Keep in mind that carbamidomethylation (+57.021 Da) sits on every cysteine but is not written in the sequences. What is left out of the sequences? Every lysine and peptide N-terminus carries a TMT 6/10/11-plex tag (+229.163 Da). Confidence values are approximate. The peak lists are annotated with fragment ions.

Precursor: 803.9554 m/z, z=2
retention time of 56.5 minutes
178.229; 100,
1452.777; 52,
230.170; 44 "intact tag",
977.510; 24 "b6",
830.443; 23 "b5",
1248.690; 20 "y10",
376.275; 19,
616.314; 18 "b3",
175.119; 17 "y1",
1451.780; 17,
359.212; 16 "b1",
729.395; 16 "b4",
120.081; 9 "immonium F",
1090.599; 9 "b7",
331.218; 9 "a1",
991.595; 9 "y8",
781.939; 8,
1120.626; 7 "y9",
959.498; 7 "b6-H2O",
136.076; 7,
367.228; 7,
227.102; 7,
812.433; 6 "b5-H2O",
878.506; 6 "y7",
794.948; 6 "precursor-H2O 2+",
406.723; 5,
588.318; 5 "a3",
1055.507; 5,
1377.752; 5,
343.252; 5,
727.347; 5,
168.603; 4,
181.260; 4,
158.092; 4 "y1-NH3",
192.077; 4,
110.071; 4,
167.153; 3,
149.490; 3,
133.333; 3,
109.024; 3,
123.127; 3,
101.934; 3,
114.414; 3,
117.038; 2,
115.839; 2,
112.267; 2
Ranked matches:
1. EQELTFLLQTR: confident
Modifications: only the fixed ones; Formula: C69[13C]4H120N17[15N]O22; Share of listed intensity explained: 47%; Bond coverage: 8 of 10; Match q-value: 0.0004; Source protein: Synaptonemal complex protein 1 (Sycp1, Q03410); Residues: 465-475; Observed mass: 1605.896 Da; Stretches of unproven order: L8-T10

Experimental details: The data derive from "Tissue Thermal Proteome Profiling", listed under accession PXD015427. Sample species: Rattus norvegicus. Protein digestion was performed with trypsin. Acquisition: HCD on Q Exactive.